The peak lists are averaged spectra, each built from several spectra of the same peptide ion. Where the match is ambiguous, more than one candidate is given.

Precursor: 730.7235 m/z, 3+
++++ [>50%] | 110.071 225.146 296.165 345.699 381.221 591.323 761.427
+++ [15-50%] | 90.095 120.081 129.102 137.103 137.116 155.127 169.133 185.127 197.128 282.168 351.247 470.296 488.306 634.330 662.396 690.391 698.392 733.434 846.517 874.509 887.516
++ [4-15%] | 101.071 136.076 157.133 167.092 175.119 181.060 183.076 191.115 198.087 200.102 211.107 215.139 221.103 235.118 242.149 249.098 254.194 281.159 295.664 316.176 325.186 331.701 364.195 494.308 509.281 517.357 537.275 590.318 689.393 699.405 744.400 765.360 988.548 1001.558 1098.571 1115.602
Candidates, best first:
- R(cam)NM(cam)INVALNNGTLQH(cam)PVK | low
- (cam)-R(cam)NM(cam)INVALNNGTLQHPVK | very low
- TLQDKFDLRVVQGHGSHPR | very low
Assignments, taking the likeliest candidate:
  110.07 immonium H
  761.43 y6-17
  381.22 y6-17(2+)
  129.10 y1-18
  101.07 immonium Q

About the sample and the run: The biological material was derived from Escherichia coli. Fragment ions were generated by HCD.